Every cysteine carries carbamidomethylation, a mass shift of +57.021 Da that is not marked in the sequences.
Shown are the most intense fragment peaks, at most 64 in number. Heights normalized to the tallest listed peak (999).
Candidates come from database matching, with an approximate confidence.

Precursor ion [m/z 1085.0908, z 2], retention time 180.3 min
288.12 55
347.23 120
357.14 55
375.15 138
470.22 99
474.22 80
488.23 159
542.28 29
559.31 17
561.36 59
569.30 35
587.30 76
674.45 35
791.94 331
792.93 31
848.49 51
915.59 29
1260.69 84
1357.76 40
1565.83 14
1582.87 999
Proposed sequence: VSSEALPQDNNVQILTISIK
Confidence: strong, 90%
Competing matches: none
PTMs: none | Molecular formula: C94H161N25O33 | Monoisotopic mass: 2168.1689 Da | Error: -0.8 ppm | Matched intensity: 81% | From protein: Tol-Pal system protein TolR (tolR, Q88NI7)
Annotated peaks:
347.23,y3
561.36,y5
674.45,y6
915.59,y8
1357.76,y12
1582.87,y14
791.94,y14^2
848.49,y15^2
474.22,b5
587.30,b6
1565.83,y14-17
559.31,a6
288.12,int SEA
375.15,int SSEA

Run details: The biological material was derived from Pseudomonas putida KT2440. The sample: strain: PaW85 (KT2440 isogenic); material: whole cells; genotype: wild type; medium: M9 glucose + casamino acids; time: mid-log phase. The proteins were cleaved with trypsin. Measured on LTQ Orbitrap XL.